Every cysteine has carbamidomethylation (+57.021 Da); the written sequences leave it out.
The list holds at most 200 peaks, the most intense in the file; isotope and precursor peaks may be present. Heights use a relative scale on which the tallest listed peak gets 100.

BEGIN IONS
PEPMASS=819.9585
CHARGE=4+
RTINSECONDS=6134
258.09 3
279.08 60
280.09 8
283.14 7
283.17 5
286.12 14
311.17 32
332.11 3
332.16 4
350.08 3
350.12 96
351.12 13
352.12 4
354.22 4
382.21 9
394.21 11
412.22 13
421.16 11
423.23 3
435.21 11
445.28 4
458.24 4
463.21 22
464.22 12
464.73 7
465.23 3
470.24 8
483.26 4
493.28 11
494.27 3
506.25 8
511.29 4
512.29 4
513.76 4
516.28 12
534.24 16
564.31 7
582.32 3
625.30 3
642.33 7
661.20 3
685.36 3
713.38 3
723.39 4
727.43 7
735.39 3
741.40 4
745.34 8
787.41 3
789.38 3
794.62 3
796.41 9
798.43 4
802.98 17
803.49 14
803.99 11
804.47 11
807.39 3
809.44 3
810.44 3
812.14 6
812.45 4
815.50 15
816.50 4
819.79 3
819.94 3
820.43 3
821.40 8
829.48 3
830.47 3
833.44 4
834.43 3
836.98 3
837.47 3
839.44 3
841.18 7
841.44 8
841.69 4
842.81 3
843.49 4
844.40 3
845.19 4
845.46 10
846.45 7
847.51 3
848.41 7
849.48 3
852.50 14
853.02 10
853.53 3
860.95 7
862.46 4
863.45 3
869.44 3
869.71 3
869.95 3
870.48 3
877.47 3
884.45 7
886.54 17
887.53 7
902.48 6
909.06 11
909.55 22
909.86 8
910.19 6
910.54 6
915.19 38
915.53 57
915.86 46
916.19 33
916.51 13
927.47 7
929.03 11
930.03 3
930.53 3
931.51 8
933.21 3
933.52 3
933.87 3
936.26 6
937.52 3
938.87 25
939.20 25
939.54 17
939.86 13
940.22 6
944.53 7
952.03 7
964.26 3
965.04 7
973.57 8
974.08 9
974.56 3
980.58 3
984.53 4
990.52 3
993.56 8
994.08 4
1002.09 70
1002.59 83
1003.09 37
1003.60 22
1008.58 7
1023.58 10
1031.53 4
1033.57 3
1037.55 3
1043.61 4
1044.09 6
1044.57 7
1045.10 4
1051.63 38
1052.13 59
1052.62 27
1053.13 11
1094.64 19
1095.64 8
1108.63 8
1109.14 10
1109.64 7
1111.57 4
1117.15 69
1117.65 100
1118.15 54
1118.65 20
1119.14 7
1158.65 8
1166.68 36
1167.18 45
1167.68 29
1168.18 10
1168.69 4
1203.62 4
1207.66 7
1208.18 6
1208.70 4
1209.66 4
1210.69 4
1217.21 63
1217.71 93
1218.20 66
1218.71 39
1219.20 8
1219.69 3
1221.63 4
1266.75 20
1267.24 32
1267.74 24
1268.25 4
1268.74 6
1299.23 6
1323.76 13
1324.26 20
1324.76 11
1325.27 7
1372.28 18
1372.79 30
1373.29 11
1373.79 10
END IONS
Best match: MM[+15.9949]AIAPNVTVMVGELVGARLIAHAGSLLNLAK [toss-up, 60%]; else M[+15.9949]MAIAPNVTVMVGELVGARLIAHAGSLLNLAK [long shot, 35%]
Source protein: Nucleolar protein 58 (NOP58, Q9Y2X3) | Neutral mass: 3275.805 Da
Explained peaks under the best match: 1117.65: y22++ M+1; 350.12: b3; 1217.71: y24++ M+1; 1002.59: y20++ M+1; 1002.09: y20++; 1117.15: y22++; 1218.20: y24++ M+2; 1217.21: y24++; 279.08: b2; 1052.13: y21++ M+1; 915.53: y27+++ M+1; 1118.15: y22++ M+2; 915.86: y27+++ M+2; 1167.18: y23++ M+1; 1218.71: y24++ M+3; 1051.63: y21++; 915.19: y27+++; 1003.09: y20++ M+2; 1166.68: y23++; 916.19: y27+++ M+3; 311.17: int(PNV); 1267.24: y25++ M+1; 1372.79: y27++ M+1; 1167.68: y23++ M+2; 1052.62: y21++ M+2; 938.87: y28+++; 939.20: y28+++ M+1; 1267.74: y25++ M+2; 1003.60: y20++ M+3; 463.21: b4; 1324.26: y26++ M+1; 1266.75: y25++; 1118.65: y22++ M+3; 1094.64: y11; 1372.28: y27++; 939.54: y28+++ M+2; 802.98: y16++; 886.54: y9; 534.24: b5; 815.50: y8; 286.12: b3-CH4SO; 803.49: y16++ M+1; 412.22: int(PNVT); 1323.76: y26++; 351.12: b3 M+1; 1053.13: y21++ M+3; 1324.76: y26++ M+2; 435.21: a4; 803.99: y16++ M+2; 1373.29: y27++ M+2; 909.06: y18++; 1023.58: y10; 1168.18: y23++ M+3; 1373.79: y27++ M+3; 382.21: int(APNV); 1108.63: y22-NH3++; 973.57: y19++; 506.25: a5; 1095.64: y11 M+1; 745.34: b7; 470.24: b5-CH4SO; 280.09: b2 M+1; 642.33: int(PNVTVM); 1325.27: y26++ M+3; 283.14: int(APN); 1208.18: y24-H2O++; 445.28: y4; 511.29: int(PNVTV); 1268.25: y25++ M+3; 816.50: y8 M+1; 332.16: int(M[+15.9949]AI); 332.11: b3-H2O; 844.40: b8

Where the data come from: The sample analysed here came from Homo sapiens. Protein digestion was performed with trypsin. Precursor fragmentation: HCD.